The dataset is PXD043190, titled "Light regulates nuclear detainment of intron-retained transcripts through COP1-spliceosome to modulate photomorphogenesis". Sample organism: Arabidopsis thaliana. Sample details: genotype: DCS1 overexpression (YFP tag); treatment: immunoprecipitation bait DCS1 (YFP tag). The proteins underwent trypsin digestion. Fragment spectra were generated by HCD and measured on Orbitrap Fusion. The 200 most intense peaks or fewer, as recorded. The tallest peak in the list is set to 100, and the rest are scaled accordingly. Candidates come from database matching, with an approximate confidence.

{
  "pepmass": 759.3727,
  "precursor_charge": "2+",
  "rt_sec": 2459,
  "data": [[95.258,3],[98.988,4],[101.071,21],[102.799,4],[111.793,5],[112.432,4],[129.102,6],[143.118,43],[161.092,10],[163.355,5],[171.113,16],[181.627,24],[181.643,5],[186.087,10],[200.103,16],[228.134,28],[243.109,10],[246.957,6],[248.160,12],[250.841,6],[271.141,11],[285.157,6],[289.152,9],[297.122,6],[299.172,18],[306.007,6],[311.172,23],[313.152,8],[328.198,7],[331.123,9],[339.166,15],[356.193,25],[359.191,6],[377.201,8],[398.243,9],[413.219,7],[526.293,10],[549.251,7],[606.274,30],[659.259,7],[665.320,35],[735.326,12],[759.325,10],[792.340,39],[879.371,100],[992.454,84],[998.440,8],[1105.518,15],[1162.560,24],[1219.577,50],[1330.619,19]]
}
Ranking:
* AVQGGILSGEGGDETK: high
Modifications: none
Molecular formula: C62H104N18O26
Monoisotopic mass: 1516.7369 Da
Precursor error: -4.0 ppm
Cleavages seen: 12 of 15
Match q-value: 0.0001
Measured neutral mass: 1516.731 Da
Cleavage: one end was not made by the enzyme
Order not shown by the fragments: A1-V2, G12-D13, T15-K16
Ion assignments: 101.07: Q immonium, 129.10: y1-H2O, 143.12: a2, 171.11: b2, 186.09: int(QG), 228.13: int(VQ), 243.11: int(QGG), 248.16: y2, 285.16: int(VQG), 299.17: b3, 328.20: a4, 331.12: int(SGEG), 339.17: b4-NH3, 356.19: b4, 359.19: y3-H2O, 377.20: y3, 413.22: b5, 526.29: b6, 549.25: y5, 606.27: y6, 665.32: y14-H2O^2, 735.33: y7, 792.34: y8, 879.37: y9, 992.45: y10, 1162.56: y12, 1219.58: y13, 1330.62: y14-NH3